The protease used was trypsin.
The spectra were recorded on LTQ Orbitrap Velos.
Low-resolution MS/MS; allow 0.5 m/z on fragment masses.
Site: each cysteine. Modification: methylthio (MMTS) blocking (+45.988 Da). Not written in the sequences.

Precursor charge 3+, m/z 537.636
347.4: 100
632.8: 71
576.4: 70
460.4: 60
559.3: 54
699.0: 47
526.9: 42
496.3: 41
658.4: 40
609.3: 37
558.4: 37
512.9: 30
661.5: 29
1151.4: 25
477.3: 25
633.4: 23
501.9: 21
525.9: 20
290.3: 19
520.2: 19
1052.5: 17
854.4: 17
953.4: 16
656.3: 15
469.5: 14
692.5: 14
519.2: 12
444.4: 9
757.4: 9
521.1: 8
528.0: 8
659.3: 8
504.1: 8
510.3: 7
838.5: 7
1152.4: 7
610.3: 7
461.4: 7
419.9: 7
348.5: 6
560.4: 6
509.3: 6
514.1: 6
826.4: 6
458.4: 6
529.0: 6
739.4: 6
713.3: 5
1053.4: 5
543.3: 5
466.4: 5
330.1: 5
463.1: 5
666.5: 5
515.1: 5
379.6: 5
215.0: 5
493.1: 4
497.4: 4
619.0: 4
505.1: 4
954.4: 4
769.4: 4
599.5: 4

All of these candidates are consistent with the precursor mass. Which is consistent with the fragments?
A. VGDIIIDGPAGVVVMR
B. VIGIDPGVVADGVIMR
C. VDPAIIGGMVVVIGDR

C, namely VDPAIIGGMVVVIGDR. The b and y ions that match come to 1 for A, 0 for B and 20 for C.

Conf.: 0.99
Labelled peaks:
215.0 b2
290.3 y2
347.4 y3
460.4 y4
461.4 y4+i
477.3 b10^2
496.3 b5
497.4 b5+i
501.9 y10^2
526.9 b11^2
558.4 y11^2
559.3 y5
560.4 y5+i
576.4 b12^2
609.3 b6
610.3 b6+i
632.8 b13^2
658.4 y6
659.3 y6+i
661.5 b14^2
666.5 b7
699.0 y14^2
739.4 y7-H2O
757.4 y7
854.4 b9
953.4 b10
954.4 b10+i
1052.5 b11
1053.4 b11+i
1151.4 b12
1152.4 b12+i